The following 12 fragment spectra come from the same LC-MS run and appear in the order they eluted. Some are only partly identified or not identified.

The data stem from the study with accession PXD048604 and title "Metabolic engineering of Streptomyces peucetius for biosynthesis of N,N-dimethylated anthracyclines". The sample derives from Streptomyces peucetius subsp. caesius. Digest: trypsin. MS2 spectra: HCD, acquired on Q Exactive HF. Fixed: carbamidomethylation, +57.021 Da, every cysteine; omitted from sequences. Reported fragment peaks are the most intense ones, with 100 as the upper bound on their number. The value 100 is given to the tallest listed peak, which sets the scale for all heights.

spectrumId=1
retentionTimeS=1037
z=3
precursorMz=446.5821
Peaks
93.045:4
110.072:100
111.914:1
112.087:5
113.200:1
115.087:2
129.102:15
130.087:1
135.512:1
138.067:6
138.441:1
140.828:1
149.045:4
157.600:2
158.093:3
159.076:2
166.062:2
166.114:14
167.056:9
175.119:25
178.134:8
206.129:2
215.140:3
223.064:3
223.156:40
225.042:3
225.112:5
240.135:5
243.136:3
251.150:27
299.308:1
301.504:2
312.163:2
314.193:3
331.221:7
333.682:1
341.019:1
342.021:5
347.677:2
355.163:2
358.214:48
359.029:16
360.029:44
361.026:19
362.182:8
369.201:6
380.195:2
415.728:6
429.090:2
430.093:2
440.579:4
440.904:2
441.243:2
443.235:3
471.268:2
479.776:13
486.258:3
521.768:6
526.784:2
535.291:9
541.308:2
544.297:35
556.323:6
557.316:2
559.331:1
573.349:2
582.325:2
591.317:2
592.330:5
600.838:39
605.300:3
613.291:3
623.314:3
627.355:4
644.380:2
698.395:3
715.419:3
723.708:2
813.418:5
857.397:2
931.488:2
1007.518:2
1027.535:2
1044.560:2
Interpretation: HLEKDAALERR (70%) or HIEKDAALERR (25%)
Mass alone cannot separate the I and L versions.
Neutral mass: 1336.724 Da
Peaks accounted for (first sequence):
mz,ion
110.072,immonium H
112.087,immonium R-NH3
157.600,y2-NH3^2+
158.093,y1-NH3
166.114,y2^2+
175.119,y1
215.140,int LE-CO
223.156,a2
243.136,int LE
251.150,b2
312.163,b5^2+
314.193,y2-NH3
331.221,y2
347.677,b6^2+
358.214,y6^2+
362.182,b3-H2O
380.195,b3
415.728,y7^2+
440.579,precursor-H2O^3+
440.904,precursor-NH3^3+
441.243,precursor-NH3^3+ isotope
443.235,y3-NH3
479.776,y8^2+
486.258,int LEKD
535.291,y9-H2O^2+
544.297,y9^2+
556.323,y4-NH3
573.349,y4
592.330,y10-NH3^2+
600.838,y10^2+
605.300,b5-H2O
623.314,b5
627.355,y5-NH3
644.380,y5
698.395,y6-NH3
715.419,y6
813.418,y7-NH3
1007.518,b9

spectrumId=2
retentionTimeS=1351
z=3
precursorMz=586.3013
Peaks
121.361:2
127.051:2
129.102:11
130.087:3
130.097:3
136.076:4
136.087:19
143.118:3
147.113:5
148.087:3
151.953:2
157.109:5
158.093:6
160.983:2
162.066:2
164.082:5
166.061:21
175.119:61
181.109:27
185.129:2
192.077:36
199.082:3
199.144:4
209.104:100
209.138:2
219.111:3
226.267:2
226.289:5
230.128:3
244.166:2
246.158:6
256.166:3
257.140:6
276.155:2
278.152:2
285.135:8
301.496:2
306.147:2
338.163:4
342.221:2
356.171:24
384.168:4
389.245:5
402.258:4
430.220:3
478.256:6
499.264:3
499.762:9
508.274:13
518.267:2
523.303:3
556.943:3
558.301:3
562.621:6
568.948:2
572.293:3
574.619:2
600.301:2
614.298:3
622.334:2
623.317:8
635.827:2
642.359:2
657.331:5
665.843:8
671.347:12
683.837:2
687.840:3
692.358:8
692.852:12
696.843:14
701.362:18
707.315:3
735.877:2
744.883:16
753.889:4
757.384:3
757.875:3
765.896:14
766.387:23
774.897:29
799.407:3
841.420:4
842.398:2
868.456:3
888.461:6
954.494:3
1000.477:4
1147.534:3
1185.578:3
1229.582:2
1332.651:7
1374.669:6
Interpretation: AHFASLDAQREEARR (99%)
Theoretical neutral mass: 1755.8765 Da
Matched intensity: 56%
Neutral mass: 1755.882 Da
Stretches of unproven order: L6-D7, A8-E12, A13-R14
Peaks accounted for:
mz,ion
157.109,y1-H2O
158.093,y1-NH3
175.119,y1
181.109,a2
209.104,b2
219.111,int FA
257.140,int HF-CO
285.135,int HF
306.147,int FAS
338.163,b3-H2O
356.171,b3
402.258,y3
499.264,y8-H2O^2+
499.762,y8-NH3^2+
508.274,y8^2+
562.621,y14^3+
622.334,y10^2+
657.331,y11-NH3^2+
665.843,y11^2+
692.358,y12-H2O^2+
692.852,y12-NH3^2+
701.362,y12^2+
765.896,y13-H2O^2+
766.387,y13-NH3^2+
774.897,y13^2+
799.407,y6-NH3

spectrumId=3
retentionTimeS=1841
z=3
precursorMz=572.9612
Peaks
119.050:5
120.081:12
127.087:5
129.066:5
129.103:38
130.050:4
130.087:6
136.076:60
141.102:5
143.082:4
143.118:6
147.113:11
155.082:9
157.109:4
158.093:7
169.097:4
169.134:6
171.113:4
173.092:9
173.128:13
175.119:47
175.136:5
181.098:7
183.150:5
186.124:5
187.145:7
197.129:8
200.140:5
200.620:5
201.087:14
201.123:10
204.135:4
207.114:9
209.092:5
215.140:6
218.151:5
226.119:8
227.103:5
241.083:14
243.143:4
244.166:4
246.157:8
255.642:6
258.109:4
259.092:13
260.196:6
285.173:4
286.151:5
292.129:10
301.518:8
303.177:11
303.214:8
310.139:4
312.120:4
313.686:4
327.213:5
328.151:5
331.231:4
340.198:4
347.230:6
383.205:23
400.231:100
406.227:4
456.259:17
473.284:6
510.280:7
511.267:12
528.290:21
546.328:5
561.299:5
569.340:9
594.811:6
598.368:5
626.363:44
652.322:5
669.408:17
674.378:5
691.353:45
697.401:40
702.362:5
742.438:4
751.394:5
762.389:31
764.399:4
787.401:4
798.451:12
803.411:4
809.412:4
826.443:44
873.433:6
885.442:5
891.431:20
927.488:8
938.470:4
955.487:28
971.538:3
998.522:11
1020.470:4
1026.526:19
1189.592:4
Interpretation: RAVELGAEQAYEPGAR (55%) or RAVELGAQEAYEPGAR (20%) or another sequence or form (25%)
The order of two neighbouring residues is in doubt.
Neutral mass: 1715.862 Da
Peaks accounted for (first sequence):
mz,ion
127.087,int PG-CO
129.066,int GA
136.076,immonium Y
143.118,int AV-CO
155.082,int PG
157.109,y1-H2O
158.093,y1-NH3
171.113,int AV
173.092,int AE-CO
175.119,y1
200.620,y4^2+
201.087,int AE
209.092,int EP-H2O
226.119,int PGA
227.103,int EP
246.157,y2
258.109,int EQ
285.173,b5^2+
286.151,y3-NH3
303.177,y3
313.686,b6^2+
327.213,b3
340.198,b7-H2O^2+
383.205,y4-NH3
400.231,y4
456.259,b4
511.267,y5-H2O
569.340,b5
594.811,b11^2+
598.368,a6
626.363,b6
669.408,a7
697.401,b7
798.451,a8
809.412,b8-NH3
826.443,b8
873.433,y8-H2O
891.431,y8
1020.470,y9

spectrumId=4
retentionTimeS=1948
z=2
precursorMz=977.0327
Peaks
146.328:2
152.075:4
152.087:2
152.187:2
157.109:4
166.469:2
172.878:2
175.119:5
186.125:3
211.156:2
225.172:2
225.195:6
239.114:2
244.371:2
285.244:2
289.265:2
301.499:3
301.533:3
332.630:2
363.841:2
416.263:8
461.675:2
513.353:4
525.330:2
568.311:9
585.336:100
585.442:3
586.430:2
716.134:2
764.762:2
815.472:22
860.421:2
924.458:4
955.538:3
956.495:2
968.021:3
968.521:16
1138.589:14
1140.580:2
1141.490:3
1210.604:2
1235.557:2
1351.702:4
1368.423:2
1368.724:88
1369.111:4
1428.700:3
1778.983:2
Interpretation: RVLTDPAQAADAKAELAGR (60%) or another sequence or form (40%)
Neutral mass: 1952.051 Da
Peaks accounted for:
mz,ion
157.109,y1-H2O
175.119,y1
416.263,y4
568.311,b5-NH3
585.336,b5
815.472,y8
968.021,precursor-H2O^2+
968.521,precursor-NH3^2+
1138.589,b11
1351.702,y14-NH3
1368.724,y14

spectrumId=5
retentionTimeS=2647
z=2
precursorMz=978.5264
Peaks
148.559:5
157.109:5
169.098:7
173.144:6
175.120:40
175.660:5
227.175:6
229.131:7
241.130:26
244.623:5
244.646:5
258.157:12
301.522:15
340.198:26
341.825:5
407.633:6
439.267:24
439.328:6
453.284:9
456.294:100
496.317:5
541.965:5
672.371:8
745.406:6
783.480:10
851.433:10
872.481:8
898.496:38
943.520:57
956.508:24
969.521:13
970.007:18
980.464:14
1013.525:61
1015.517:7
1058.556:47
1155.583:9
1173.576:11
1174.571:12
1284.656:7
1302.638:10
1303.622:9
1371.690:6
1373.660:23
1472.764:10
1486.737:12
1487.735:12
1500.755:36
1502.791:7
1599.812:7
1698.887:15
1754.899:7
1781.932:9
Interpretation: TRVLLAEDDASISEPLAR (99%)
Theoretical neutral mass: 1955.0324 Da
Matched intensity: 81%
Protein: Response regulator transcription factor (OGH68_14000, A0ABY6I665)
Neutral mass: 1955.038 Da
Stretches of unproven order: T1-R2, S11-I12, P15-A17
Peaks accounted for:
mz,ion
157.109,y1-H2O
175.120,y1
227.175,int LL
229.131,y2-NH3
241.130,b2-NH3
258.157,b2
340.198,b3-NH3
439.267,y4-NH3
453.284,b4-NH3
456.294,y4
672.371,y6
783.480,b7
872.481,y8
898.496,b8
943.520,y9
969.521,precursor-H2O^2+
970.007,precursor-NH3^2+
1013.525,b9
1058.556,y10
1155.583,y11-H2O
1173.576,y11
1174.571,y11 isotope
1284.656,b12
1302.638,y12
1371.690,b13
1373.660,y13
1472.764,a14
1486.737,y14
1487.735,y14 isotope
1500.755,b14
1599.812,y15
1698.887,y16
1781.932,b17

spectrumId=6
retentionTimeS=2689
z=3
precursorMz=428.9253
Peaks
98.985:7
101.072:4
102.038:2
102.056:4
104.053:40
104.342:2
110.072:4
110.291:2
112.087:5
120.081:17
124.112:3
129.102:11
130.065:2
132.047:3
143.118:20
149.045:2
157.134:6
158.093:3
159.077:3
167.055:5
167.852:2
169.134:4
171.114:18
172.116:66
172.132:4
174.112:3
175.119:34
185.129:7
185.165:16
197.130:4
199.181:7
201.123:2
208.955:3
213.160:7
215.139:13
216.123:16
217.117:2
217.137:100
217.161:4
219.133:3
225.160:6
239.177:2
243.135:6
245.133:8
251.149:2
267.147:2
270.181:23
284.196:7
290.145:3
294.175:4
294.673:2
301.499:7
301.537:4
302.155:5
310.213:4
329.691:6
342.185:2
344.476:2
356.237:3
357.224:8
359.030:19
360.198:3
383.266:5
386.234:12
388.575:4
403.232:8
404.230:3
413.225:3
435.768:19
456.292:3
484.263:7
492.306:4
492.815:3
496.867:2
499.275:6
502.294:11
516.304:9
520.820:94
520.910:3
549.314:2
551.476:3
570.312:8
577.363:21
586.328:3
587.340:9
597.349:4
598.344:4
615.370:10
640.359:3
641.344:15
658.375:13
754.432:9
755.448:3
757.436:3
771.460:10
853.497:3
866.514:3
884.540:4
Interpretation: MIGLVLAAGAGRR (99%)
Theoretical neutral mass: 1283.7496 Da
Matched intensity: 60%
Protein: Phosphocholine cytidylyltransferase family protein (OGH68_32805, A0ABY6IFH6)
Neutral mass: 1283.754 Da
Stretches of unproven order: G9-R12
Peaks accounted for:
mz,ion
104.053,immonium M
112.087,immonium R-NH3
143.118,int IG-CO
157.134,int LA-CO
158.093,y1-NH3
171.114,int IG
175.119,y1
185.129,int LA
185.165,int LV-CO
213.160,int LV
217.137,a2
245.133,b2
270.181,int GLV
284.196,int IGL
294.175,y6^2+
302.155,b3
329.691,y7^2+
383.266,int IGLV
386.234,y8^2+
435.768,y9^2+
492.306,y10^2+
499.275,y5-NH3
516.304,y5
520.820,y11^2+
570.312,y6-NH3
577.363,y12^2+
587.340,y6
641.344,y7-NH3
658.375,y7
754.432,y8-NH3
771.460,y8
853.497,y9-NH3

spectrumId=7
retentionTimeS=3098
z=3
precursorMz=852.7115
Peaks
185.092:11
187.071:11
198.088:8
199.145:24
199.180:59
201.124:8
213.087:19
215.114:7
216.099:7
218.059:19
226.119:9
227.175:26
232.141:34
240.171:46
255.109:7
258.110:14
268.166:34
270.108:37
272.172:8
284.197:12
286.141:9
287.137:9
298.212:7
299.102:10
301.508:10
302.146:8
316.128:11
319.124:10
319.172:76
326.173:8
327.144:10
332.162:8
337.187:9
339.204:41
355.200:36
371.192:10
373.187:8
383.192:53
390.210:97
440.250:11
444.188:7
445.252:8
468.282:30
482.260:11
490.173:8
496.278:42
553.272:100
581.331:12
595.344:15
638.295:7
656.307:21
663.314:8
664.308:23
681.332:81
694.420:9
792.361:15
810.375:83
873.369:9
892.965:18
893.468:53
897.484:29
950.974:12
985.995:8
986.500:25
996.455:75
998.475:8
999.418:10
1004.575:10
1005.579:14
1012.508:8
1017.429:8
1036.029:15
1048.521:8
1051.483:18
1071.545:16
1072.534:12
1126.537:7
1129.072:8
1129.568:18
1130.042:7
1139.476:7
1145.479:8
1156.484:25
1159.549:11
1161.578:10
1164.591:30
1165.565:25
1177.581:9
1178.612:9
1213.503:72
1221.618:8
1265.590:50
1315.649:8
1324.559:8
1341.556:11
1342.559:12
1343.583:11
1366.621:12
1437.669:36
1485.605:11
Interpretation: VVPDGLLCGCGSQGCWEQYASGR (99%)
Theoretical neutral mass: 2555.0992 Da
Matched intensity: 55%
Protein: Glucokinase (OGH68_09320, A0ABY6I3V7)
Neutral mass: 2555.113 Da
Stretches of unproven order: P3-L6, C8-C10, G11-S12, G22-R23
Peaks accounted for:
mz,ion
185.092,int PD-CO
198.088,int SQ-H2O
199.145,b2
199.180,int LL-CO
213.087,int PD
215.114,y2-NH3
216.099,int SQ
218.059,int CG
227.175,int LL
232.141,y2
258.110,int EQ
270.108,int PDG
284.197,int GLL
286.141,int DGL
302.146,y3-NH3
316.128,int WE
319.172,y3
332.162,y6-H2O^2+
373.187,y4-NH3
383.192,int PDGL
390.210,y4
444.188,int WEQ
496.278,int PDGLL
553.272,y5
581.331,b6
656.307,int PDGLLC
664.308,y6-NH3
681.332,y6
694.420,b7
792.361,y7-H2O
810.375,y7
996.455,y8
1156.484,y9
1213.503,y10
1341.556,y11
1342.559,y11 isotope
1485.605,y13

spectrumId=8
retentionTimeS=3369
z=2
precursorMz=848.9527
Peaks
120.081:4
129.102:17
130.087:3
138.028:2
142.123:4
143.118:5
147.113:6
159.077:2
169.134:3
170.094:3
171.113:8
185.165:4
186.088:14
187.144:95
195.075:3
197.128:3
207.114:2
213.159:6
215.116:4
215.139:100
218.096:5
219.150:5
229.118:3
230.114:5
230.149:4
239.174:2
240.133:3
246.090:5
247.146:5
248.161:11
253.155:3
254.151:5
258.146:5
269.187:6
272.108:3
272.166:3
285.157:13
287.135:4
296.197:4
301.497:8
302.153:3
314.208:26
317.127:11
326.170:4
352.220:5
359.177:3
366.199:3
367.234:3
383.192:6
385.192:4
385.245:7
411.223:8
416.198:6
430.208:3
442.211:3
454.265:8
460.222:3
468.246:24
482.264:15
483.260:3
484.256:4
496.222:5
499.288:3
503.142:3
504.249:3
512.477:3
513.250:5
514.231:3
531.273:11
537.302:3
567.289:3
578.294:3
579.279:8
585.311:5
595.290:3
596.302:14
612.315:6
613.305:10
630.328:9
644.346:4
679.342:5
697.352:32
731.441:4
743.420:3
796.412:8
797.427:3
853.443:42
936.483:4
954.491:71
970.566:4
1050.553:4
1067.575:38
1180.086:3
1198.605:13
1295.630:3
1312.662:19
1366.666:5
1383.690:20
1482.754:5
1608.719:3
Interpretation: TLVANMITGVTQGYTK (99%)
Theoretical neutral mass: 1695.8866 Da
Matched intensity: 79%
Protein: Large ribosomal subunit protein uL6 (rplF, A0ABY6IA43)
Neutral mass: 1695.891 Da
Stretches of unproven order: T1-L2, G9-V10
Peaks accounted for:
mz,ion
129.102,y1-H2O
130.087,y1-NH3
143.118,int VA-CO
147.113,y1
159.077,int TG
171.113,int VA
185.165,int LV-CO
186.088,int AN
187.144,a2
197.128,b2-H2O
213.159,int LV
215.139,b2
218.096,int NM-CO
230.114,int TQ
230.149,y2-H2O
240.133,int TGV-H2O
246.090,int NM
248.161,y2
258.146,int TGV
285.157,int VAN
287.135,int TQG
296.197,b3-H2O
314.208,b3
317.127,int ANM
359.177,int NMI
367.234,b4-H2O
385.245,b4
411.223,y3
416.198,int VANM
460.222,int NMIT
468.246,y4
482.264,b5-NH3
499.288,b5
578.294,y5-H2O
579.279,y5-NH3
596.302,y5
612.315,b6-H2O
613.305,b6-NH3
630.328,b6
679.342,y6-H2O
697.352,y6
853.443,y8
936.483,y9-H2O
954.491,y9
1050.553,y10-NH3
1067.575,y10
1198.605,y11
1295.630,y12-NH3
1312.662,y12
1366.666,y13-NH3
1383.690,y13
1482.754,y14

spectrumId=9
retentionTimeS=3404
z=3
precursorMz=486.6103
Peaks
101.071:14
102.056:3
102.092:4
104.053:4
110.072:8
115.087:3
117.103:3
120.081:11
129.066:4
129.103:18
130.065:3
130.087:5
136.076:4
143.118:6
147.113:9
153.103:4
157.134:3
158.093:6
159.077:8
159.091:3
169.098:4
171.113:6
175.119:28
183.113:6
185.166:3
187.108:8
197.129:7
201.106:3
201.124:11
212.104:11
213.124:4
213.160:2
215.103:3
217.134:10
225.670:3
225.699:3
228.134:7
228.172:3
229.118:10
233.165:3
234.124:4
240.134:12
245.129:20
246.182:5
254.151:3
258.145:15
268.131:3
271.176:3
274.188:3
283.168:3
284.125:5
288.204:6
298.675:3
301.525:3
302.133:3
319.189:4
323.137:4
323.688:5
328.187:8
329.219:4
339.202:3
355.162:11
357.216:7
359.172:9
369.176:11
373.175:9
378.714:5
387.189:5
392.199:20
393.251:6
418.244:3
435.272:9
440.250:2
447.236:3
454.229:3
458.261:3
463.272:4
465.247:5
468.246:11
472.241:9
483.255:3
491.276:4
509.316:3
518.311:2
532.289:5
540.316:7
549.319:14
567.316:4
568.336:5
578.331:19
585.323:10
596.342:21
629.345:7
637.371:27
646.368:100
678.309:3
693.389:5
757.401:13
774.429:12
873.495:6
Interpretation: LDVSAVVQPNFLR (99%)
Theoretical neutral mass: 1456.8038 Da
Matched intensity: 46%
Neutral mass: 1456.809 Da
Stretches of unproven order: L1-D2, S4-V6
Peaks accounted for:
mz,ion
101.071,immonium Q
120.081,immonium F
158.093,y1-NH3
175.119,y1
201.124,a2
229.118,b2
240.134,int VSA-H2O
258.145,int VSA
271.176,y2-NH3
284.125,int DVS-H2O
288.204,y2
302.133,int DVS
323.688,y5^2+
328.187,b3
357.216,int VSAV
359.172,int PNF
373.175,int DVSA
418.244,y3-NH3
435.272,y3
468.246,b5-H2O
532.289,y4-NH3
549.319,y4
567.316,b6-H2O
585.323,b6
629.345,y5-NH3
646.368,y5
757.401,y6-NH3
774.429,y6
873.495,y7

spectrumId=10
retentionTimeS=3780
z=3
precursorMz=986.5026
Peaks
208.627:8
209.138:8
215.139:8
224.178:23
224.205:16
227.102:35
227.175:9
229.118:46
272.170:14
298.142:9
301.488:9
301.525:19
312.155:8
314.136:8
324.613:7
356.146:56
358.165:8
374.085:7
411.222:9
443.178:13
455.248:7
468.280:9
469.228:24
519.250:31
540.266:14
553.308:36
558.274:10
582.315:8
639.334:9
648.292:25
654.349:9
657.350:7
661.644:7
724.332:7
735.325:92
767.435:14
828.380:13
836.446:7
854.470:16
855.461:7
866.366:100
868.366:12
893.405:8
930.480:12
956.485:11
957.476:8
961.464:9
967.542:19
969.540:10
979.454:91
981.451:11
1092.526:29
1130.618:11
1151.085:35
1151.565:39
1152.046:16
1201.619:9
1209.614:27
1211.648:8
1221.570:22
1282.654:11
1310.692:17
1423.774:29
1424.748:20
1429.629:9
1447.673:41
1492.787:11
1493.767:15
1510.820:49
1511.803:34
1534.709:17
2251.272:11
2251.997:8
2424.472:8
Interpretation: VELDTVPLRDATLSPEEILMSESQER (99%)
Theoretical neutral mass: 2956.4699 Da
Matched intensity: 62%
Protein: Phosphoribosylformylglycinamidine synthase subunit PurL (purL, A0ABY6I7X6)
Neutral mass: 2956.486 Da
Stretches of unproven order: V1-E2, L3-T5, P7-T12, P15-E16, S23-R26
Peaks accounted for:
mz,ion
215.139,int TL
227.102,int PE
227.175,int IL
229.118,b2
314.136,int SPE
356.146,int PEE
443.178,int SPEE
469.228,int PEEI
519.250,y4
540.266,b5-H2O
553.308,int PLRDA
558.274,b5
582.315,int PEEIL
639.334,b6-H2O
648.292,y5
657.350,b6
724.332,y12^2+
735.325,y6
866.366,y7
979.454,y8
1092.526,y9
1151.085,y20^2+
1221.570,y10
1310.692,b12
1423.774,b13
1447.673,y12
1492.787,b14-H2O
1493.767,b14-NH3
1510.820,b14
1534.709,y13

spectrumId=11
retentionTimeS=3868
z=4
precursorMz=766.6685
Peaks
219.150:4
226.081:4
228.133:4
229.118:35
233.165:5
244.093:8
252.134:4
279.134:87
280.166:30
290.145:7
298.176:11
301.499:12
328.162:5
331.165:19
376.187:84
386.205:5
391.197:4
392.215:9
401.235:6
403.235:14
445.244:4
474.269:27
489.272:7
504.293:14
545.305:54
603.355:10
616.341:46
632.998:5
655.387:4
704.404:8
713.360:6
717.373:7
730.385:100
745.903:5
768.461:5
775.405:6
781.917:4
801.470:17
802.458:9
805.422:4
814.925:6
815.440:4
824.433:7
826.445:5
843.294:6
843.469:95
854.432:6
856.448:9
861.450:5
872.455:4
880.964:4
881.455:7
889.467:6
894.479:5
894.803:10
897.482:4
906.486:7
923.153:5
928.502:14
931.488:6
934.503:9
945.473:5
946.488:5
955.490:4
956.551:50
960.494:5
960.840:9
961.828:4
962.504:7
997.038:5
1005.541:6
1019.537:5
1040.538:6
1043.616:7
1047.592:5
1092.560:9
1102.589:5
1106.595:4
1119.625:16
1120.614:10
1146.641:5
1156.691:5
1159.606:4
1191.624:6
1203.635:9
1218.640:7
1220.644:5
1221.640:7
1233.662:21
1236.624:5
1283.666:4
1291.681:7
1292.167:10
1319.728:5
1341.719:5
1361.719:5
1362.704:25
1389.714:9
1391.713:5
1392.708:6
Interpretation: IAPTVFSLRPGFTWKENYLLNAAALDR (70%) or IAPTVFSIRPGFTWKENYLLNAAALDR (25%)
Mass alone cannot separate the I and L versions.
Neutral mass: 3062.645 Da
Peaks accounted for (first sequence):
mz,ion
226.081,int EN-H2O
228.133,int LN
229.118,int LD
244.093,int EN
280.166,int PTV-H2O
290.145,y2
298.176,int PTV
328.162,int NAAA
386.205,y3-NH3
391.197,int NYL
403.235,y3
445.244,int PTVF
474.269,y4
504.293,int FSLR
545.305,y5
616.341,y6
713.360,y7-NH3
717.373,int PGFTWK
730.385,y7
745.903,y13^2+
826.445,y8-NH3
843.469,y8
861.450,y22^3+
889.467,y15^2+
894.479,y23^3+
956.551,y9
1102.589,y10-NH3
1119.625,y10
1233.662,y11
1291.681,y22^2+
1362.704,y12

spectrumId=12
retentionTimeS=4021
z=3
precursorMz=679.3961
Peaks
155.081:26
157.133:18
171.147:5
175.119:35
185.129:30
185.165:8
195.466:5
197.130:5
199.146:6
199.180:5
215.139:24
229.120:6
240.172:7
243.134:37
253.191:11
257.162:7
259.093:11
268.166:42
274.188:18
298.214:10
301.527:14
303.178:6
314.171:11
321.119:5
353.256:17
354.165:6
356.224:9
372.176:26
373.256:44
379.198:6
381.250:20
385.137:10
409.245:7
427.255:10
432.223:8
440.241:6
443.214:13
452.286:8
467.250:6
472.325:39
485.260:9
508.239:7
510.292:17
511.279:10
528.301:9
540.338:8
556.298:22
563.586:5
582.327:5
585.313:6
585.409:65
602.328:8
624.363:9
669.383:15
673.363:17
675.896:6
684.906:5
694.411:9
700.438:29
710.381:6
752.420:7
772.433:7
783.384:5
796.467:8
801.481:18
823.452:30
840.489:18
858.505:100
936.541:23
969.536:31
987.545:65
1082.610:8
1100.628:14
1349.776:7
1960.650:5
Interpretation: LALEELPGLLEGTDLVVVR (99%)
Theoretical neutral mass: 2035.1565 Da
Matched intensity: 77%
Neutral mass: 2035.166 Da
Stretches of unproven order: L1-A2, P7-G8
Peaks accounted for:
mz,ion
155.081,int PG
157.133,a2
171.147,int VV-CO
175.119,y1
185.129,b2
199.146,int VV
215.139,int LE-CO
229.120,int DL
243.134,int LE
257.162,y2-NH3
259.093,int EE
268.166,int LPG
274.188,y2
298.214,b3
314.171,int ALE
354.165,int LEE-H2O
372.176,int LEE
373.256,y3
381.250,int LPGL
409.245,b4-H2O
427.255,b4
443.214,int ALEE
472.325,y4
485.260,int LEEL
510.292,int PGLLE
528.301,a5
556.298,b5
585.409,y5
669.383,b6
700.438,y6
801.481,y7
823.452,b8
840.489,y8-H2O
858.505,y8
936.541,b9
969.536,y9-H2O
987.545,y9
1100.628,y10
1349.776,y13-H2O
Apparently also in the isolation window: VLGFAQFIGSPFVAAVEQR, 3+, precursor 679.37. Ions: y2 303.178, y3 432.223, y5 602.328, y6 673.363, y7 772.433